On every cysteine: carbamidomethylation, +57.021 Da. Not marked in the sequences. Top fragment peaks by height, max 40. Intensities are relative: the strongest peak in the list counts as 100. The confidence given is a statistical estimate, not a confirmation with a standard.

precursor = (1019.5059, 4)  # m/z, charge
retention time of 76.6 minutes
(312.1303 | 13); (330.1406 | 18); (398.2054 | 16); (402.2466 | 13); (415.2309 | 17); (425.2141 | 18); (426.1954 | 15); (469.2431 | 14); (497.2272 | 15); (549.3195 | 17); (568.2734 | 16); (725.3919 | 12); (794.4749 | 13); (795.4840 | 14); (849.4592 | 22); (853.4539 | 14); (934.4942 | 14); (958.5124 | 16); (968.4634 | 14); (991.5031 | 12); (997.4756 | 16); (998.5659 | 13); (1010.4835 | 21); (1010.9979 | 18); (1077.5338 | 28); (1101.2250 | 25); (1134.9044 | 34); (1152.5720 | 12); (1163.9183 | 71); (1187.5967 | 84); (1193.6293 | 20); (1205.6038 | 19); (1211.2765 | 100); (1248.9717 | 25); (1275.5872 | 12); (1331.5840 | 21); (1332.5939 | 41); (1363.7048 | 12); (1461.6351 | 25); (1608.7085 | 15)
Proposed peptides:
  AGNSLAASTAEETAGSAQGRAQEAEQLLRGPLGDQYQTVK isolated at M+1 [0.55]
  AGNSLAASTAEETAGSAQGRAQ(deam)EAEQLLRGPLGDQYQTVK [0.15]
  AGNSLAASTAEETAGSAQ(deam)GRAQEAEQLLRGPLGDQYQTVK [0.15]
  something unlisted [0.15]
From protein: Laminin subunit beta-2 (LAMB2, P55268)
Residues: 1675-1714
Fragment annotation (first sequence):
y(11): 1205.6038
y(17)++: 958.5124
y(28)+++: 991.5031
y(30)+++ +EE: 1077.5338
y(31)+++ +A: 1101.2250
y(32)+++ +T: 1134.9044
y(33)+++ +S: 1163.9183
y(34)+++ +A: 1187.5967
y(35)+++ +A: 1211.2765
y(36)+++ +L: 1248.9717
b(4): 330.1406
b(15): 1331.5840
y(15)-H2O++: 849.4592
y(25)-NH3++: 1363.7048
b(4)-H2O: 312.1303
b(5)-H2O: 425.2141
b(5)-NH3: 426.1954
b(6)-NH3: 497.2272
b(7)-NH3: 568.2734
b(15) iso1: 1332.5939

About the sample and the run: organism=Homo sapiens. Recorded for this sample: material: lung tissue; clinical group: lung adenocarcinoma tumor; method: nanoLC-MS/MS, Q Exactive Plus, data-dependent, label-free. The digestion used trypsin. MS/MS fragmentation: HCD.